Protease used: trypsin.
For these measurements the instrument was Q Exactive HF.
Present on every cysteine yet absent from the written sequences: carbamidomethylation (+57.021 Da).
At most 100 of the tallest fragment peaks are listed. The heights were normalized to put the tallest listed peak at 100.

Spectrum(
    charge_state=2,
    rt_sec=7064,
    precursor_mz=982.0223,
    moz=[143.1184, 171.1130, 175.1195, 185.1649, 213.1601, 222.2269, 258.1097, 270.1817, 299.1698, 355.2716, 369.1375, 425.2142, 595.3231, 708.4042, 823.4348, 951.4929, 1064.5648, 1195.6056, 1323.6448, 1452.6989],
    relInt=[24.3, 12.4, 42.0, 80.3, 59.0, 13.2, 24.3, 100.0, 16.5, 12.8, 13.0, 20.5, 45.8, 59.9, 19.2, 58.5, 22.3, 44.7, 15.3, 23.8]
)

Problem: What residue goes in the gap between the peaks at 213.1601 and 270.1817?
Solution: Delta = 57.0216; match: glycine (G) (residue mass 57.0215).

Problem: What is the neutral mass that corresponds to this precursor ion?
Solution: The neutral mass is 1962.030 Da, from (m/z − 1.00728) × 2.

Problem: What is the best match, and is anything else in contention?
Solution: LVGLQEQMLQDLGLSYR (99%)

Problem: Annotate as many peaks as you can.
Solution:
270.18 b_3
185.16 a_2
708.40 y_6
213.16 b_2
951.49 y_8
595.32 y_5
1195.61 y_10
175.12 y_1
143.12 int. GL-CO
258.11 int. QE
1452.70 y_12
1064.56 y_9
425.21 y_3
823.43 y_7
299.17 int. GLQ
171.11 int. GL

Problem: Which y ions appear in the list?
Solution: y1, y3, y5, y6, y7, y8, y9, y10 and y12.